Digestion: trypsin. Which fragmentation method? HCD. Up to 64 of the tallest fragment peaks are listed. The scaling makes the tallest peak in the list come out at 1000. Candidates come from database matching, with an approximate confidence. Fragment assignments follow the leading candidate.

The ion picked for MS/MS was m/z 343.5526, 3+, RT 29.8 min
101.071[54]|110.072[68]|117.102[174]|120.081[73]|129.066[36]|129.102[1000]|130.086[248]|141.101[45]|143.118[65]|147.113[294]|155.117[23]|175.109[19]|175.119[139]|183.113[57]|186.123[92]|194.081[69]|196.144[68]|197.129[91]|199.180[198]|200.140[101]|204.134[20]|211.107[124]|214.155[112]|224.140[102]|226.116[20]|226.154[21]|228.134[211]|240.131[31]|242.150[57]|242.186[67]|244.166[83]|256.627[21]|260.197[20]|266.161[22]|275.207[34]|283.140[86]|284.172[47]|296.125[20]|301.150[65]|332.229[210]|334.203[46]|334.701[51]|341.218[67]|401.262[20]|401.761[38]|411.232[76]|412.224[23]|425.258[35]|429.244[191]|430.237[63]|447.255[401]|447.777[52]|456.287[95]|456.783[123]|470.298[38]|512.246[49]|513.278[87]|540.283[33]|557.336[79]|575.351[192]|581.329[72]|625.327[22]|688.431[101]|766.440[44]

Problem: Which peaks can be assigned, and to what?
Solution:
147.11: y(1) +K
275.21: y(2) +K
332.23: y(3) +G
447.26: y(4) +N(deam)
575.35: y(5) +K
688.43: y(6) +I
401.26: y(7)^2 +L
228.13: b(2) +VQ
341.22: b(3) +L
129.10: y(1)-18
130.09: y(1)-17
429.24: y(4)-18
456.78: y(8)-17^2
211.11: b(2)-17
200.14: a(2)
301.15: internal-KN(deam)G
470.30: internal-LIKN(deam)
101.07: imm(Q)

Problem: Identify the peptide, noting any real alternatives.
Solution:
1. VQLIKN(deam)GKK	99%

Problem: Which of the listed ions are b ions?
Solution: b2 and b3.

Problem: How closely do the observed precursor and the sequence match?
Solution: The expected m/z is 343.5536, making the error -2.9 ppm.